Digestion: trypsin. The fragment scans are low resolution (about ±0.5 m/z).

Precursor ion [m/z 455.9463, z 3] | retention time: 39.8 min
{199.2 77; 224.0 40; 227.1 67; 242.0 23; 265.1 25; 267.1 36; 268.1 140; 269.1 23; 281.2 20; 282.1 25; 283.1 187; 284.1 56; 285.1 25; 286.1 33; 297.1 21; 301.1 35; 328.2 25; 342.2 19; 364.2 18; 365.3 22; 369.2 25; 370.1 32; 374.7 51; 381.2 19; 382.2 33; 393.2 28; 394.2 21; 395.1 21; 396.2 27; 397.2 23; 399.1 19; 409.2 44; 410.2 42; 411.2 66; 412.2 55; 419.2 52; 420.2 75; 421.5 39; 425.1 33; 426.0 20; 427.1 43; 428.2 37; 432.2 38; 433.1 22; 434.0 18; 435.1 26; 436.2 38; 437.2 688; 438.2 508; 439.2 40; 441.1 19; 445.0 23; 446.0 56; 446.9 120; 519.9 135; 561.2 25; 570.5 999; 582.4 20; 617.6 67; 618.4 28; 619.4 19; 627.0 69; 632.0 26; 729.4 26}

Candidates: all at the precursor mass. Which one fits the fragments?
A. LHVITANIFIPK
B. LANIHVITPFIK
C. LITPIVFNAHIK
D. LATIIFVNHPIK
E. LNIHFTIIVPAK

Best fit: C
In terms of matched b and y ions, the counts are 4 for A, 5 for B, 11 for C, 4 for D and 4 for E.

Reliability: confident, 99%
Fragment ions: 729.4: y6, 519.9: y9²⁺, 570.5: y10²⁺, 227.1: b2, 328.2: b3